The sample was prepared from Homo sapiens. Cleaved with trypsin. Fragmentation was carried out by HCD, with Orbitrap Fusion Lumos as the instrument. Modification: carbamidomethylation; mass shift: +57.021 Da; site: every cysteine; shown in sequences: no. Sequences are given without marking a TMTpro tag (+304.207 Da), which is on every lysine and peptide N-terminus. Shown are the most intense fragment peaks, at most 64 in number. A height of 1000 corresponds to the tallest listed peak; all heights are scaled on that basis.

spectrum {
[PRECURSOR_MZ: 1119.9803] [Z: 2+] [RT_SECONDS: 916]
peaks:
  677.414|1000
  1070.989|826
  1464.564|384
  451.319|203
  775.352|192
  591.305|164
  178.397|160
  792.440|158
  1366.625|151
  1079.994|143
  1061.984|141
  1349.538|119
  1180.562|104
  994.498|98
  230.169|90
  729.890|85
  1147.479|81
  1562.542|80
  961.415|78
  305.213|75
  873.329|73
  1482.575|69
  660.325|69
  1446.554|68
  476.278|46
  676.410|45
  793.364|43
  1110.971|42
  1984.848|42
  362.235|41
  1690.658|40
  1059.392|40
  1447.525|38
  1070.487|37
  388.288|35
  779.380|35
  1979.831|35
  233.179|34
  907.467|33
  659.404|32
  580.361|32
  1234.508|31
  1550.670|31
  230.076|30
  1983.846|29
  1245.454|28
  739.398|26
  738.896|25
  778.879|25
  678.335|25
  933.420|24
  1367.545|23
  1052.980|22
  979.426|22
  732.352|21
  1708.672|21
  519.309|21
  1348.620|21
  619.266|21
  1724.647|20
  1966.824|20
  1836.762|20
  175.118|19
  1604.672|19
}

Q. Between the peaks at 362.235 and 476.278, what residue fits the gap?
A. The spacing comes out at 114.043. That corresponds to asparagine (N), residue mass 114.043.

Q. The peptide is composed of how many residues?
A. Residues: 15.

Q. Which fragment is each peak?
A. 451.319 -> y1 +K, 580.361 -> y2 +E, 677.414 -> y3 +P, 792.440 -> y4 +D, 907.467 -> y5 +D, 994.498 -> y6 +S, 1180.562 -> y8 +GE, 1366.625 -> y10 +GE, 362.235 -> b1 +G, 476.278 -> b2 +N, 591.305 -> b3 +D, 873.329 -> b5 +S[+79.9663]D, 1059.392 -> b7 +GE, 1245.454 -> b9 +GE, 1447.525 -> b11 +SD, 1562.542 -> b12 +D, 659.404 -> y3-H2O, 1348.620 -> y10-H2O, 1550.670 -> y12-H3PO4, 660.325 -> b4-H3PO4, 775.352 -> b5-H3PO4, 961.415 -> b7-H3PO4, 1147.479 -> b9-H3PO4, 1234.508 -> b10-H3PO4, 1349.538 -> b11-H3PO4, 1464.564 -> b12-H3PO4, 1690.658 -> b14-H3PO4, 1070.989 -> prec-H3PO4²⁺, 1110.971 -> prec-H2O²⁺, 230.076 -> internal ND, 305.213 -> intact tag

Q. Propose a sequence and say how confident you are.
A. GNDS[+79.9663]DGEGESDDPEK (very high, 99%)